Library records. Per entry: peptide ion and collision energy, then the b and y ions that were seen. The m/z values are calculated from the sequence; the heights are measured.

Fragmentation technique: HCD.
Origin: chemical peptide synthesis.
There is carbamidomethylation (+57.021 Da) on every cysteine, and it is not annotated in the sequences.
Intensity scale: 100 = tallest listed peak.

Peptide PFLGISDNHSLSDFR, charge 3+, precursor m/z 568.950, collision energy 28
175.119 -> I=8 y1
245.128 -> I=64 b2
322.187 -> I=76 y2
358.213 -> I=12 b3
415.234 -> I=5 b4
431.214 -> I=5 y7(2+)
437.214 -> I=3 y3
488.236 -> I=11 y8(2+)
491.243 -> I=8 b9(2+)
524.246 -> I=6 y4
589.265 -> I=15 y10(2+)
637.330 -> I=18 y5
645.807 -> I=10 y11(2+)
674.318 -> I=63 y12(2+)
692.331 -> I=26 b13(2+)
724.362 -> I=18 y6
730.377 -> I=8 b7
730.860 -> I=100 y13(2+)
804.394 -> I=41 y14(2+)
1177.523 -> I=5 y10

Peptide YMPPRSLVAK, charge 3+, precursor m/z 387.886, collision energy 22
147.113 -> I=2 y1
159.113 -> I=1 y3(2+)
218.150 -> I=2 y2
295.111 -> I=4 b2
317.218 -> I=1 y3
385.748 -> I=2 y7(2+)
434.274 -> I=100 y8(2+)
472.755 -> I=1 b8(2+)
499.794 -> I=8 y9(2+)
673.436 -> I=1 y6
770.488 -> I=1 y7

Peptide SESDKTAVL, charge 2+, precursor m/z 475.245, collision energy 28
132.102 -> I=87 y1
217.082 -> I=86 b2
231.170 -> I=19 y2
302.207 -> I=1 y3
304.114 -> I=5 b3
324.645 -> I=1 b6(2+)
360.164 -> I=6 b7(2+)
367.208 -> I=1 y7(2+)
403.255 -> I=1 y4
409.698 -> I=2 b8(2+)
419.141 -> I=5 b4
431.729 -> I=1 y8(2+)
531.350 -> I=6 y5
547.236 -> I=8 b5
646.377 -> I=10 y6
648.284 -> I=8 b6
719.321 -> I=85 b7
733.409 -> I=100 y7
818.389 -> I=58 b8
862.452 -> I=2 y8

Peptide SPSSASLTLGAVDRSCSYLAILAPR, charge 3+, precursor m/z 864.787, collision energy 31
175.119 -> I=10 y1
185.092 -> I=52 b2
272.124 -> I=22 b3
272.172 -> I=8 y2
343.209 -> I=9 y3
359.156 -> I=11 b4
430.193 -> I=18 b5
456.293 -> I=7 y4
517.225 -> I=9 b6
569.377 -> I=6 y5
630.309 -> I=8 b7
640.414 -> I=9 y6
703.882 -> I=27 y12(2+)
731.357 -> I=6 b8
753.498 -> I=5 y7
761.396 -> I=8 y13(2+)
795.383 -> I=3 b16(2+)
810.930 -> I=8 y14(2+)
844.441 -> I=2 b9
846.448 -> I=20 y15(2+)
874.959 -> I=89 y16(2+)
931.501 -> I=47 y17(2+)
982.025 -> I=96 y18(2+)
1003.594 -> I=4 y9
1038.567 -> I=46 y19(2+)
1082.083 -> I=100 y20(2+)
1117.602 -> I=46 y21(2+)
1161.118 -> I=41 y22(2+)
1204.634 -> I=52 y23(2+)

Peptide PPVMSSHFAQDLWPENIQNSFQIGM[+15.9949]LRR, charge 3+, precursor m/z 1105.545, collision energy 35
175.119 -> I=77 y1
195.113 -> I=34 b2
294.181 -> I=82 b3
425.222 -> I=56 b4
477.729 -> I=9 b9(2+)
512.254 -> I=27 b5
599.271 -> I=100 b11(2+)
655.814 -> I=17 b12(2+)
736.345 -> I=28 b7
883.413 -> I=31 b8
909.968 -> I=15 y15(2+)
954.450 -> I=20 b9
1059.549 -> I=24 y17(2+)
1082.509 -> I=13 b10
1197.536 -> I=35 b11
1216.611 -> I=15 y20(2+)
1290.145 -> I=14 y21(2+)
1310.620 -> I=14 b12
1496.699 -> I=28 b13

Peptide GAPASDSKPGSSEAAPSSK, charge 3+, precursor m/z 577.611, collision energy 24
129.066 -> I=8 b2
147.113 -> I=2 y1
226.119 -> I=15 b3
297.156 -> I=13 b4
384.188 -> I=5 b5
418.230 -> I=5 y4
489.267 -> I=3 y5
509.246 -> I=11 y11(2+)
560.304 -> I=5 y6
573.293 -> I=4 y12(2+)
616.810 -> I=20 y13(2+)
674.323 -> I=21 y14(2+)
689.346 -> I=3 y7
717.839 -> I=100 y15(2+)
753.358 -> I=51 y16(2+)
792.860 -> I=3 b18(2+)
801.884 -> I=53 y17(2+)
1017.485 -> I=7 y11